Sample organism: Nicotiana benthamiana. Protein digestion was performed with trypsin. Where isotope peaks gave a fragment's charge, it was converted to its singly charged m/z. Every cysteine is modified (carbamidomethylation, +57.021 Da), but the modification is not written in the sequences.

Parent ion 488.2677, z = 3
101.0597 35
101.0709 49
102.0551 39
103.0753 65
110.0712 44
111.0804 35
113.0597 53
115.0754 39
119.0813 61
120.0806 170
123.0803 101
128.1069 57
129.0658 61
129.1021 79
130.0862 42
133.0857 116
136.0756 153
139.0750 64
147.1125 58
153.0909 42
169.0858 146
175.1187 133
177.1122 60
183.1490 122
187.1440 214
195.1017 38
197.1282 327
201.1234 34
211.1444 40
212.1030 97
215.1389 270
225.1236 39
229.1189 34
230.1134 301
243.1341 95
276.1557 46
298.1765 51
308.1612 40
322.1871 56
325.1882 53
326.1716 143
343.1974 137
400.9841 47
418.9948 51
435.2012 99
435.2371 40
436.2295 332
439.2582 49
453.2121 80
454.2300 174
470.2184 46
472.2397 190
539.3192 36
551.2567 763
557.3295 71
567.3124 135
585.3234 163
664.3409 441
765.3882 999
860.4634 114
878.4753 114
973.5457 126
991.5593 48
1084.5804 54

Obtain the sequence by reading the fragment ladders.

The precursor m/z of 488.2677 at charge 3+ translates to a neutral mass of 1461.781 Da.

y series, read from the C-terminus, starting from water plus a proton (19.018):
y1 175.1187: +156.1009 = R
y2 322.1871: +147.0684 = F
y3 436.2295: +114.0424 = N
y4 551.2567: +115.0272 = D
y5 664.3409: +113.0842 = L/I
y6 765.3882: +101.0473 = T
y7 878.4753: +113.0871 = L/I
y8 991.5593: +113.0840 = L/I
Intact peptide (MH+) less the final y ion: 471.23 = unidentified residues

Series: b; read from: N-terminus; start: a proton (1.007):
b2 243.1341: +242.1268 = a mass that would fit E + L/I, or K + N
b4 472.2397: +229.1056 = a mass that would fit Q + T
b5 585.3234: +113.0837 = L/I

What the steps support is [242.1268][229.1056]LLTLDNFR; they leave the rest open. Each L may be isoleucine.

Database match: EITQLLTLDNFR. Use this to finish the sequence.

242.1268 = EI (calculated 242.127)
229.1056 = TQ (calculated 229.106)
Peptide mass: 1461.783 Da (calculated).

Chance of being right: 99%
Labelled peaks: 101.0709 imm. Q, 102.0551 a(1), 120.0806 imm. F, 175.1187 y(1), 201.1234 int LD-28, 212.1030 int TQ-18, 215.1389 a(2), 225.1236 b(2)-18, 229.1189 int LD, 230.1134 int TQ, 243.1341 b(2), 322.1871 y(2), 325.1882 int ITQ-18, 326.1716 b(3)-18, 343.1974 int ITQ, 436.2295 y(3), 454.2300 b(4)-18, 472.2397 b(4), 551.2567 y(4), 557.3295 a(5), 567.3124 b(5)-18, 585.3234 b(5), 664.3409 y(5), 765.3882 y(6), 860.4634 y(7)-18, 878.4753 y(7), 973.5457 y(8)-18, 991.5593 y(8)